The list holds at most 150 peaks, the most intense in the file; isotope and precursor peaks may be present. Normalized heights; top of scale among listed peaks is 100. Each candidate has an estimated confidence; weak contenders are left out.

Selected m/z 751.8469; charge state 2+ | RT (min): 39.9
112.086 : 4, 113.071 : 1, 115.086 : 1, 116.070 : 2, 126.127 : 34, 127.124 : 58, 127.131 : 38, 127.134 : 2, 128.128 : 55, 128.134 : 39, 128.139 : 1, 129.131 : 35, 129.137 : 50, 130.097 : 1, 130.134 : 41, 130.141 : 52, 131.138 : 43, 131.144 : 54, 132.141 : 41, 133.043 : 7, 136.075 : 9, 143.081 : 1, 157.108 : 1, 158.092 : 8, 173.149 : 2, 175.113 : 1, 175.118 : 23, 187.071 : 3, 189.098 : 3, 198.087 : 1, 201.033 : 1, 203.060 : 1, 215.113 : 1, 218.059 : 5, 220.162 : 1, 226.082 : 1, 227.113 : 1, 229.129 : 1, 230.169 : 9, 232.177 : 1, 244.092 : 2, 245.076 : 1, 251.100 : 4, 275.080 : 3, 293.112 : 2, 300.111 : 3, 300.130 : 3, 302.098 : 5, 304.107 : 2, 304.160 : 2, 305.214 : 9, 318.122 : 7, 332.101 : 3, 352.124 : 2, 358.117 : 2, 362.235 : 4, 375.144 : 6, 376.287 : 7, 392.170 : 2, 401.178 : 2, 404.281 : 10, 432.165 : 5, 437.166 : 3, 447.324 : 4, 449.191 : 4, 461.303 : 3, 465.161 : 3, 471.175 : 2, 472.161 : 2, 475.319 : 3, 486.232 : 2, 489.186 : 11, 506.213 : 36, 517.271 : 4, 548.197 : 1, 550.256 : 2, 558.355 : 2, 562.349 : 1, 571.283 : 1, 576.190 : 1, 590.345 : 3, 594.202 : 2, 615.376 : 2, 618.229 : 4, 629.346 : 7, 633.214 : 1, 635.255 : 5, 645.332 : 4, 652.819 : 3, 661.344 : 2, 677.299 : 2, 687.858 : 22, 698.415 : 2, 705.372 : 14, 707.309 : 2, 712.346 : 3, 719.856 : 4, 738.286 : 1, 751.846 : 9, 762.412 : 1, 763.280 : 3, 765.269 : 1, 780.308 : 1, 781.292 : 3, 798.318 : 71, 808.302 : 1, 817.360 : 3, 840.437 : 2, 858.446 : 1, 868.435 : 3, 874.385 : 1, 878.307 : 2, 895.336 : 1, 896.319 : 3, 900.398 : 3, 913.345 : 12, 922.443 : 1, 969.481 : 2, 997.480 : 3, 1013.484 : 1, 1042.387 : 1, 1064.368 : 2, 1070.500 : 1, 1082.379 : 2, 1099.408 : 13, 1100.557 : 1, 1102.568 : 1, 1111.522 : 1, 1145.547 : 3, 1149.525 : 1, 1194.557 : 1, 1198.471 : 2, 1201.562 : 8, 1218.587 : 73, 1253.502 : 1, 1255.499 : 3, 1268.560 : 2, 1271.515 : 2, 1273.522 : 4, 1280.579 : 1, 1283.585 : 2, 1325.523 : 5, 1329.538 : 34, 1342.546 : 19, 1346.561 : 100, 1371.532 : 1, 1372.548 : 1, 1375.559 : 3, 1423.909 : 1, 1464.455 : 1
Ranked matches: {"[TMTpro]-VGEDYEGGGC[Carbamidomethyl]R": "confident, 99%"}
Modified residues: a TMTpro tag on the N-terminus and carbamidomethylation on C10
Molecular formula: C55[13C]7H96N16[15N]2O23S
Calculated monoisotopic mass: 1501.6792 Da
Mass error: +0.0 ppm
Matched intensity: 66%
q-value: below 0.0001
Observed mass: 1501.679 Da
Labelled peaks: 112.086 immonium R-NH3 | 126.127 reporter | 127.124 reporter | 127.131 reporter | 127.134 reporter | 128.128 reporter | 128.134 reporter | 128.139 reporter | 129.131 reporter | 129.137 reporter | 130.134 reporter | 130.141 reporter | 131.138 reporter | 131.144 reporter | 132.141 reporter | 133.043 immonium C(cam) | 136.075 immonium Y | 157.108 y1-H2O+ | 158.092 y1-NH3+ | 175.118 y1+ | 226.082 int. EGG-H2O | 244.092 int. EGG | 275.080 int. GGC[Carbamidomethyl] | 302.098 int. GED | 305.214 tag ion | 318.122 y2-NH3+ | 332.101 int. GGGC[Carbamidomethyl] | 375.144 y3-NH3+ | 376.287 a1+ | 392.170 y3+ | 404.281 b1+ | 432.165 y4-NH3+ | 449.191 y4+ | 461.303 b2+ | 465.161 int. GEDY | 489.186 y5-NH3+ | 506.213 y5+ | 562.349 a3+ | 590.345 b3+ | 618.229 y6-NH3+ | 635.255 y6+ | 705.372 b4+ | 751.846 precursor++ | 780.308 y7-H2O+ | 781.292 y7-NH3+ | 798.318 y7+ | 840.437 a5+ | 868.435 b5+ | 895.336 y8-H2O+ | 896.319 y8-NH3+ | 913.345 y8+ | 969.481 a6+ | 997.480 b6+ | 1042.387 y9+ | 1082.379 y10-NH3+ | 1099.408 y10+ | 1111.522 b8+

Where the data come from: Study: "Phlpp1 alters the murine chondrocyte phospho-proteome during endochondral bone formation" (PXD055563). Sample source (organism): Mus musculus. The study asks whether the phosphatases Phlpp1 and Phlpp2 regulate endochondral ossification and how their loss changes chondrocyte signaling. Chondrocytes from wild type, Phlpp1-/-, Phlpp2-/- and Phlpp1/2 double knockout mice were profiled by TMTpro-multiplexed total and phospho-proteomics, alongside transcriptomics. Conditions of this sample: material: chondrocytes; extract: total protein (unenriched); fraction: 09. Peptides were produced with trypsin as the protease. Data were collected on Orbitrap Fusion Lumos.